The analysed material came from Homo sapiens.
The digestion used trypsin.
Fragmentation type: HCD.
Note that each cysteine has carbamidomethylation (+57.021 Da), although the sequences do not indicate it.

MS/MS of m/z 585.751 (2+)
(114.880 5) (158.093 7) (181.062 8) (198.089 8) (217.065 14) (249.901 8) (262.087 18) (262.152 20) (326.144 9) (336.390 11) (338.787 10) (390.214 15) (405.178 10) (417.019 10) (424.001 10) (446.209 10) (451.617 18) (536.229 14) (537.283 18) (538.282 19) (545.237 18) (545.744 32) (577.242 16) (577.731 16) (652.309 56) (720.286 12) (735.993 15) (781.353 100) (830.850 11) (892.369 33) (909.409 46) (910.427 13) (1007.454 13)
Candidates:
  M[+15.9949]NQEDFQSR (0.99)
PTMs: oxidation on M1
Molecular formula: C46H71N15O19S
Bonds covered: 6 of 8
Protein's organism: Homo sapiens
Precursor neutral mass: 1169.487 Da
Fragment annotation: 158.093 is y1-NH3; 198.089 is b2-CH4SO; 262.087 is b2; 262.152 is y2; 390.214 is y3; 446.209 is y7-H2O 2+; 537.283 is y4; 577.242 is precursor-NH3 2+; 652.309 is y5; 781.353 is y6; 909.409 is y7